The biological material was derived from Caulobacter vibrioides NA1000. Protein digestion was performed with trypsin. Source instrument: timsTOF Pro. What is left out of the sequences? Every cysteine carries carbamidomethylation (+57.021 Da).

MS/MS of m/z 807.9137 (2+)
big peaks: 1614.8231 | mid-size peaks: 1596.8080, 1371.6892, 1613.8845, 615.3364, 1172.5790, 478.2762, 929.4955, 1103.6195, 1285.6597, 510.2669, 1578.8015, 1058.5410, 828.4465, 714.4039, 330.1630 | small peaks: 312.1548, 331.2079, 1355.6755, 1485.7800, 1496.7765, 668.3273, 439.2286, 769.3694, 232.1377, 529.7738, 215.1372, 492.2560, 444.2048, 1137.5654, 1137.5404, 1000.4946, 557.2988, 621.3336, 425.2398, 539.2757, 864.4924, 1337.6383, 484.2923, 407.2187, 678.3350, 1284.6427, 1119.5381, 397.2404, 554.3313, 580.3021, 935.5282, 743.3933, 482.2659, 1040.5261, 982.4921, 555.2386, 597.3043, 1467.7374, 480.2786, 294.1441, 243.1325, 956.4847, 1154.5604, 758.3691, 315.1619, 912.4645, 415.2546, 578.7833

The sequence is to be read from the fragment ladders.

The precursor m/z of 807.9137 at charge 2+ translates to a neutral mass of 1613.813 Da.

y ions read from the C-terminal end; the starting point is water plus a proton (19.018):
y2 232.1377: +213.1199 = a gap that could be G + R, or N + V
y3 331.2079: +99.0702 = V
y4 478.2762: +147.0683 = F
y5 615.3364: +137.0602 = H
y6 714.4039: +99.0675 = V
y7 828.4465: +114.0426 = N
y8 929.4955: +101.0490 = T
y9 1058.5410: +129.0455 = E
y10 1172.5790: +114.0380 = N
y11 1285.6597: +113.0807 = L/I
y13 1485.7800: +200.1203 = a gap that could be L/I + S, or T + V
Interval from the last y ion to the full peptide (MH+): 129.04 = E

b ions, from the N-terminus, starting at a proton (1.007):
b2 243.1325: +242.1252 = a gap that could be E + L/I, or K + N
b3 330.1630: +87.0305 = S
b5 557.2988: +227.1358 = a gap that could be A + R, or L/I + N, or Q + V
b? 1000.4946: +443.1958 = a gap, not read here
b? 1137.5654: +137.0708 = H

Across the two ladders, b 243.1325 to the complement of y 1485.7800: 113.09 = L/I

Sequence with mass gaps: ELSLNETNVHFV{213.1199}. L stands for leucine or isoleucine, which have the same mass.

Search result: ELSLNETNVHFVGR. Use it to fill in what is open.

213.1199 = GR (calculated 213.123)
Whole peptide: calculated 1613.816 Da, measured 1613.813.

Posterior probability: 99%
Ion assignments:
a2 215.1372
y2 232.1377
b2 243.1325
b3-H2O 312.1548
b3 330.1630
y3 331.2079
b4-H2O 425.2398
int(SLNE) 444.2048
y4 478.2762
y9(2+) 529.7738
b5-H2O 539.2757
b5 557.2988
y5 615.3364
b6-H2O 668.3273
y12-NH3(2+) 678.3350
y6 714.4039
y13(2+) 743.3933
b7-H2O 769.3694
y7 828.4465
y8-NH3 912.4645
y8 929.4955
b9-H2O 982.4921
b9 1000.4946
y9-H2O 1040.5261
y9 1058.5410
b10-H2O 1119.5381
b10 1137.5654
y10-H2O 1154.5604
y10 1172.5790
y11 1285.6597
y12-NH3 1355.6755
y13 1485.7800
precursor 1614.8231